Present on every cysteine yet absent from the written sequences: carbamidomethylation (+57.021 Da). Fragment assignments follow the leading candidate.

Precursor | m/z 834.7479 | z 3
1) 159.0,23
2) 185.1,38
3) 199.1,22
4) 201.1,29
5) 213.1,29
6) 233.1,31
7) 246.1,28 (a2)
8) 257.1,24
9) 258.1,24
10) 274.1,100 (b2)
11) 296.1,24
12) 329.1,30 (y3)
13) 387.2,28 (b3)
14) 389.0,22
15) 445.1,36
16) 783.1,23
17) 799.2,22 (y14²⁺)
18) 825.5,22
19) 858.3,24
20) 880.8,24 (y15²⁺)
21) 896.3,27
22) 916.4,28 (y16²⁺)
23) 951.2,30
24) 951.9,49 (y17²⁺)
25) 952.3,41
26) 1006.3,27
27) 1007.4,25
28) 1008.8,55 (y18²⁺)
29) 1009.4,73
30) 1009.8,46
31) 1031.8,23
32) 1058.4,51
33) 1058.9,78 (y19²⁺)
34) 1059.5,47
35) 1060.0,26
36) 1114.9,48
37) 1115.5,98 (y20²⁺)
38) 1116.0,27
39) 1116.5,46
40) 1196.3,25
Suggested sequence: LCLVDAAYFINTSSPSMFRPGR 90%
PTMs: only the fixed ones; Chemical formula: C111H172N30O32S2; Matched intensity: 37%; From protein: Cytosolic phospholipase A2 delta (PLA2G4D, Q86XP0); Position in protein: 643-664; Protein's organism: Homo sapiens; Neutral mass: 2501.222 Da; Residues the ladder does not order: L1-C2, F9-R19, P20-R22

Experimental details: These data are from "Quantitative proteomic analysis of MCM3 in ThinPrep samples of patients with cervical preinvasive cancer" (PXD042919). The material is from Homo sapiens. The sample: material: cervical cytology cells (ThinPrep liquid-based sample); method: Orbitrap Fusion Lumos, DDA. The digesting enzyme was trypsin. Low-resolution MS/MS; allow 0.5 m/z on fragment masses.